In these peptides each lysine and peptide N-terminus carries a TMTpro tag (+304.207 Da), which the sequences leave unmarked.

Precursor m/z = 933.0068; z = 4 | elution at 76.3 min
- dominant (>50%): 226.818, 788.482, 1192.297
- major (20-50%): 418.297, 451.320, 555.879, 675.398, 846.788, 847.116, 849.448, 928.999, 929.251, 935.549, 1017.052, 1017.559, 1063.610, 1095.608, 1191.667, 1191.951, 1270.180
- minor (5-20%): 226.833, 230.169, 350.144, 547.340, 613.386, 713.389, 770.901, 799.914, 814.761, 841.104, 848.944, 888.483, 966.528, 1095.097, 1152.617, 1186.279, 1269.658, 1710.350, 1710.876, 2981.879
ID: IEQLFQQPHDGVTGVNTGYDDLNKK
Probability: 0.99
Other possibilities: none
Theoretical neutral mass: 3727.9991 Da
Precursor error: -0.3 ppm
Intensity explained: 61%
Order taken from the database: P8-H9, G11-V12, G14-V15, N16-D20, L22-K24
Fragment annotation:
* 451.320 = y1 +K
* 555.879 = y4^2+ +LNK
* 613.386 = y5^2+ +D
* 888.483 = y10^2+
* 966.528 = y12^2+ +GV
* 1017.052 = y13^2+ +T
* 1095.097 = y15^2+ +GV
* 1152.617 = y16^2+ +D
* 1269.658 = y18^2+ +PH
* 846.788 = y18^3+
* 418.297 = b1 +I
* 547.340 = b2 +E
* 675.398 = b3 +Q
* 788.482 = b4 +L
* 935.549 = b5 +F
* 1063.610 = b6 +Q
* 1191.667 = b7 +Q
* 713.389 = b9^2+ +PH
* 770.901 = b10^2+ +D
* 848.944 = b12^2+ +GV
* 350.144 = internal PHD
* 847.116 = y18^3+ iso1
* 849.448 = b12^2+ iso1
* 1017.559 = y13^2+ iso1
* 1095.608 = y15^2+ iso1

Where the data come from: The protein sample was treated with trypsin for digestion. What were the spectra measured on? Orbitrap Fusion Lumos.